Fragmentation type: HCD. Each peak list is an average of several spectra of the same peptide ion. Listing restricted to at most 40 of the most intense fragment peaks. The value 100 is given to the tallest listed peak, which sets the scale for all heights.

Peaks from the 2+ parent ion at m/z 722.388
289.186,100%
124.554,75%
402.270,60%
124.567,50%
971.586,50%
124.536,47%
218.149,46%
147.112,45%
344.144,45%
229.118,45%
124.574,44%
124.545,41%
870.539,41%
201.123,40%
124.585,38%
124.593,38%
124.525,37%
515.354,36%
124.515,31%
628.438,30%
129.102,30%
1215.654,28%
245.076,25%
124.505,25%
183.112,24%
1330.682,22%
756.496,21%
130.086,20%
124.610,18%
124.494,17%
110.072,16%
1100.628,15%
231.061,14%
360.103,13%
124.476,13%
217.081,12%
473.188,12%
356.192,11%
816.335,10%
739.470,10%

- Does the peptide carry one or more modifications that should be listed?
  None.

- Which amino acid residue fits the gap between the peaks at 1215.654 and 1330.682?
  With a residue mass of 115.027, aspartate (D) matches the gap of 115.028.

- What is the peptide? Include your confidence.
  - LDDETNQLLIAAK | 0.99

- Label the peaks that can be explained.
  147.112 y1 | 218.149 y2 | 289.186 y3 | 402.270 y4 | 515.354 y5 | 628.438 y6 | 756.496 y7 | 870.539 y8 | 971.586 y9 | 1100.628 y10 | 1215.654 y11 | 1330.682 y12 | 229.118 b2 | 344.144 b3 | 473.188 b4 | 816.335 b7 | 129.102 y1-H2O | 130.086 y1-NH3 | 739.470 y7-NH3 | 201.123 a2 | 217.081 internal DE-CO | 231.061 internal DD | 245.076 internal DE | 356.192 internal NQL | 360.103 internal DDE

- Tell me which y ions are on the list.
  y1, y2, y3, y4, y5, y6, y7, y8, y9, y10, y11 and y12.